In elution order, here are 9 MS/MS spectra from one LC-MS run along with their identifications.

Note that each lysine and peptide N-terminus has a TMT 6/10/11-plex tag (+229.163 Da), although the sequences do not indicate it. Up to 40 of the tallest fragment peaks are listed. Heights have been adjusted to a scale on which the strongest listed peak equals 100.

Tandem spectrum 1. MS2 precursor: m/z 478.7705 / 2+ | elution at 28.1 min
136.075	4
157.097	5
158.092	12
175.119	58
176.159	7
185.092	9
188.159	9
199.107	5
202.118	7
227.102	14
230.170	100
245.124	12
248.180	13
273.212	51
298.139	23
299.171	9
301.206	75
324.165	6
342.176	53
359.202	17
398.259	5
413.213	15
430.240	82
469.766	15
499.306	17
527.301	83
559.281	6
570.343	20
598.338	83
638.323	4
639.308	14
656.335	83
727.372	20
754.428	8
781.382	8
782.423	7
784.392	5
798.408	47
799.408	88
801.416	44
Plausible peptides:
- APEAPSR - 0.99
Modified residues: only the fixed ones | Matched intensity: 77% | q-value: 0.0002 | Taxon: Drosophila melanogaster
Peak identities: 230.17 [intact tag], 656.34 [y6], 527.30 [b3], 598.34 [b4], 430.24 [y4], 301.21 [b1], 175.12 [y1], 342.18 [y3-NH3], 273.21 [a1], 298.14 [int. PEA], 570.34 [a4], 499.31 [a3], 359.20 [y3], 413.21 [y4-NH3], 469.77 [parent-H2O++], 227.10 [int. PE], 639.31 [y6-NH3], 158.09 [y1-NH3], 245.12 [y2-NH3], 185.09 [int. PS], 754.43 [a6], 782.42 [b6], 559.28 [y5], 398.26 [b2], 199.11 [int. PE-CO], 157.10 [int. PS-CO], 638.32 [y6-H2O]

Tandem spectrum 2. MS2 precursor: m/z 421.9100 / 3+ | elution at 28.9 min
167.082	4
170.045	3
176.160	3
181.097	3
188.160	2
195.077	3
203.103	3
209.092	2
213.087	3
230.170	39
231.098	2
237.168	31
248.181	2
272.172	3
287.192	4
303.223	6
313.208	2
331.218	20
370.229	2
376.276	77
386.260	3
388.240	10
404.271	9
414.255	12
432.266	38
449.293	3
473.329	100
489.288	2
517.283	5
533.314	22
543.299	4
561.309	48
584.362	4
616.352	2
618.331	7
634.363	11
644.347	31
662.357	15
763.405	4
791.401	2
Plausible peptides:
- TTETEPK - 0.99
Modified residues: only the fixed ones | Matched intensity: 88% | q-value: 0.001 | Taxon: Drosophila melanogaster
Peak identities: 473.33 [y2], 376.28 [y1], 561.31 [b3], 230.17 [intact tag], 432.27 [b2], 644.35 [b4-H2O], 237.17 [y2++], 533.31 [a3], 331.22 [b1], 662.36 [b4], 414.26 [b2-H2O], 634.36 [a4], 404.27 [a2], 303.22 [a1], 584.36 [y3-H2O], 543.30 [b3-H2O], 763.41 [a5], 213.09 [int. TE-H2O], 203.10 [int. TE-CO], 231.10 [int. TE], 791.40 [b5]

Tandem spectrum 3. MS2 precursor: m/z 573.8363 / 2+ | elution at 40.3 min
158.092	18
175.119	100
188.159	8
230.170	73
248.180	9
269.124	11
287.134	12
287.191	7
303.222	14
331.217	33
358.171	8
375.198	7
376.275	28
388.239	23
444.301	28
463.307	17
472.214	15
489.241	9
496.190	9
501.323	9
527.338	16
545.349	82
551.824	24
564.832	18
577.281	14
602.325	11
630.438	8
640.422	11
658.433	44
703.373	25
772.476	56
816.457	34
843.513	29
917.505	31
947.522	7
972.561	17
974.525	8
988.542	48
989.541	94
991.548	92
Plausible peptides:
- TLTINAER - 0.99
Modified residues: only the fixed ones | Matched intensity: 60% | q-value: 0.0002 | Taxon: Drosophila melanogaster
Peak identities: 175.12 [y1], 545.35 [b3], 230.17 [intact tag], 772.48 [b5], 658.43 [b4], 816.46 [y7], 331.22 [b1], 843.51 [b6], 444.30 [b2], 703.37 [y6], 564.83 [parent-H2O++], 158.09 [y1-NH3], 972.56 [b7], 527.34 [b3-H2O], 472.21 [y4-NH3], 303.22 [a1], 287.13 [y2-NH3], 602.33 [y5], 640.42 [b4-H2O], 489.24 [y4], 630.44 [a4], 358.17 [y3-NH3], 375.20 [y3]

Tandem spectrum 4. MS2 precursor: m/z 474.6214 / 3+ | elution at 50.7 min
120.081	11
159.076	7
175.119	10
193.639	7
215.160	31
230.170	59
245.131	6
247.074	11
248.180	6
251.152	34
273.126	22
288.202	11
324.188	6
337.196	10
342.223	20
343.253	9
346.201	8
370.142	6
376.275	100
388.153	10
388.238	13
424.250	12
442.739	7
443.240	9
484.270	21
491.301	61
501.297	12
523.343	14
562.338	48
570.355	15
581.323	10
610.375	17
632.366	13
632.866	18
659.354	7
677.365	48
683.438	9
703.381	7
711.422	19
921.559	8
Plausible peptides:
- RDPITSFK - 0.99
Modified residues: only the fixed ones | Matched intensity: 42% | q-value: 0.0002 | Taxon: Drosophila melanogaster
Peak identities: 376.28 [y1], 230.17 [intact tag], 251.15 [b2++], 484.27 [b2-NH3], 610.38 [y3], 570.36 [a3], 523.34 [y2], 501.30 [b2], 120.08 [Imm-F], 581.32 [b3-NH3], 921.56 [y6], 346.20 [y7+++], 193.64 [b1++]

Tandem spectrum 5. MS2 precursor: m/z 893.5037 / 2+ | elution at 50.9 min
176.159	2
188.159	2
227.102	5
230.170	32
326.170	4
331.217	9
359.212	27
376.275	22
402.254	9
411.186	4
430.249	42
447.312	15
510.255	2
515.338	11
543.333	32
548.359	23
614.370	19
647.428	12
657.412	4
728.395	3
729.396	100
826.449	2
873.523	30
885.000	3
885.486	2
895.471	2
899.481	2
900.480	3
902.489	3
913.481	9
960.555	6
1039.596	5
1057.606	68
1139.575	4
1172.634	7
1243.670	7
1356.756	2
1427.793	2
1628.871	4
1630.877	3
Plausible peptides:
- EAIADPSPEVTAK - 0.99
Modified residues: only the fixed ones | Matched intensity: 95% | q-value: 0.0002 | Taxon: Drosophila melanogaster
Peak identities: 729.40 [b5], 1057.61 [y8], 430.25 [b2], 543.33 [b3], 230.17 [intact tag], 873.52 [y6], 359.21 [b1], 548.36 [y3], 376.28 [y1], 614.37 [b4], 447.31 [y2], 647.43 [y4], 515.34 [a3], 402.25 [a2], 331.22 [a1], 913.48 [b7], 1243.67 [y10], 1172.63 [y9], 960.56 [y7], 1039.60 [y8-H2O], 227.10 [int. PE], 326.17 [int. PEV], 1139.58 [b9], 411.19 [int. PSPE], 510.26 [int. PSPEV], 1427.79 [y12], 885.49 [a7], 1356.76 [y11], 895.47 [b7-H2O], 826.45 [b6]

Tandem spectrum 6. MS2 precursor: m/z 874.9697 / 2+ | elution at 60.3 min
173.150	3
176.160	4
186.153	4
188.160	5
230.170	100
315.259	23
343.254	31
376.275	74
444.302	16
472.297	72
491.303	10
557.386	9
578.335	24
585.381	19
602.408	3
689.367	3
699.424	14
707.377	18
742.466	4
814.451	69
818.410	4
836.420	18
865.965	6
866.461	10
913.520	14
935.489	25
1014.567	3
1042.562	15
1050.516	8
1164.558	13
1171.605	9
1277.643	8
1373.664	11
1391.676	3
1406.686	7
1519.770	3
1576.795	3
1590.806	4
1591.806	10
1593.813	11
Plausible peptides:
- LEINDVEESDK - 0.99
Modified residues: only the fixed ones | Matched intensity: 92% | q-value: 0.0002
Peak identities: 230.17 [intact tag], 376.28 [y1], 472.30 [b2], 814.45 [b5], 343.25 [b1], 935.49 [y6], 578.34 [y3], 315.26 [a1], 585.38 [b3], 707.38 [y4], 836.42 [y5], 444.30 [a2], 1042.56 [b7], 913.52 [b6], 699.42 [b4], 1164.56 [y8], 1373.66 [b10], 491.30 [y2], 866.46 [parent-NH3++], 1171.61 [b8], 557.39 [a3], 1050.52 [y7], 1277.64 [y9], 1406.69 [y10], 865.97 [parent-H2O++], 818.41 [y5-H2O], 689.37 [y4-H2O], 1014.57 [a7]

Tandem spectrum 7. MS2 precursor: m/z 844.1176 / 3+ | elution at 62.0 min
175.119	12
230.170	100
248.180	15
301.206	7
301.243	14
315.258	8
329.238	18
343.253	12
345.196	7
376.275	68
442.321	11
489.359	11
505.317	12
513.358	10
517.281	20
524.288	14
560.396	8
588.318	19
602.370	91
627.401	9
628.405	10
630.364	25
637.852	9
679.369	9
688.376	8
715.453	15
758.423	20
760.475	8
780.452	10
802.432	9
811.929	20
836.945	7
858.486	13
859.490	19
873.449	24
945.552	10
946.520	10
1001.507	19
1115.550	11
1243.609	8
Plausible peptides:
- ASEIQDQNQQTLTEIPEK - 0.99
Modified residues: only the fixed ones | Matched intensity: 59% | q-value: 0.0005 | Taxon: Drosophila melanogaster
Peak identities: 230.17 [intact tag], 602.37 [y3], 376.28 [y1], 630.36 [b4], 873.45 [b6], 758.42 [b5], 517.28 [b3], 1001.51 [b7], 715.45 [y4], 505.32 [y2], 1115.55 [b8], 945.55 [y6], 1243.61 [b9], 301.21 [b1]

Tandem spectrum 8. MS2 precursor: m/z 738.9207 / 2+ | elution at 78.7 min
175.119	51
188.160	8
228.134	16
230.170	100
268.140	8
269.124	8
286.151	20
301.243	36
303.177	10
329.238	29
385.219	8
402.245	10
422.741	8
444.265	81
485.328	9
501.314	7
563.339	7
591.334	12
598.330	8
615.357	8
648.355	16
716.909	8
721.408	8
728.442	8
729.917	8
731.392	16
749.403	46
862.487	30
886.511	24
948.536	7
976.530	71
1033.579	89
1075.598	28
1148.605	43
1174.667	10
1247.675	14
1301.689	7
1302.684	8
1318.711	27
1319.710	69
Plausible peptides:
- VDFGTLNVVQR - 0.99
Modified residues: only the fixed ones | Matched intensity: 82% | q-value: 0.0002 | Taxon: Drosophila melanogaster
Peak identities: 230.17 [intact tag], 1033.58 [y9], 444.27 [b2], 976.53 [b7], 175.12 [y1], 749.40 [b5], 1148.61 [y10], 301.24 [a1], 862.49 [b6], 329.24 [b1], 1075.60 [b8], 886.51 [y8], 286.15 [y2-NH3], 228.13 [int. LN], 648.36 [b4], 731.39 [b5-H2O], 591.33 [b3], 1174.67 [b9], 303.18 [y2], 402.25 [y3], 385.22 [y3-NH3], 728.44 [y6], 729.92 [parent-H2O++], 721.41 [a5], 615.36 [y5], 598.33 [y5-NH3], 948.54 [a7], 501.31 [y4], 563.34 [a3]

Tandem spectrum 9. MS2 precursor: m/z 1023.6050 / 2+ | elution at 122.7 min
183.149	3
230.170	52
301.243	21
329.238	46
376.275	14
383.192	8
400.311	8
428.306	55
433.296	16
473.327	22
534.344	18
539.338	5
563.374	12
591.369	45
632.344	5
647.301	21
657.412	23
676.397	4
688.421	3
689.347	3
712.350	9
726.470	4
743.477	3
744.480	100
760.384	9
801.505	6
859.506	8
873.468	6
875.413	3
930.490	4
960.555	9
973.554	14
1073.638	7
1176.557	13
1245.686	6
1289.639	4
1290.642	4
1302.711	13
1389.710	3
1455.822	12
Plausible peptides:
- VVYPLGDITDPLTGK - 0.90
Modified residues: only the fixed ones | Matched intensity: 77% | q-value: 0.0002 | Taxon: Drosophila melanogaster
Peak identities: 744.48 [y5], 428.31 [b2], 230.17 [intact tag], 329.24 [b1], 591.37 [b3], 301.24 [a1], 534.34 [y3], 433.30 [y2], 376.28 [y1], 973.55 [b7], 1302.71 [b10], 563.37 [a3], 1455.82 [y12], 960.56 [y7], 400.31 [a2], 383.19 [int. PLGD], 859.51 [y6], 1073.64 [y8], 1245.69 [y10], 801.51 [b5], 726.47 [y5-H2O], 688.42 [b4]
Likely also present: GMNDLLGMDLVPSPK, 2+, precursor 1023.06. Ions: 473.33 [y2], 647.30 [b4], 657.41 [y4], 760.38 [b5], 873.47 [b6], 930.49 [b7], 1176.56 [b9], 1289.64 [b10]

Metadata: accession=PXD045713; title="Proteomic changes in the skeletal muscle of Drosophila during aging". Sample from Drosophila melanogaster. Sample details: run type: fraction series; strain: w1118; material: thorax (skeletal muscle), male; mixed conditions: age 1 week and 8 weeks; fraction: 1. Enzymatic digestion was performed using trypsin. Precursors were fragmented using HCD; instrument: Orbitrap Fusion.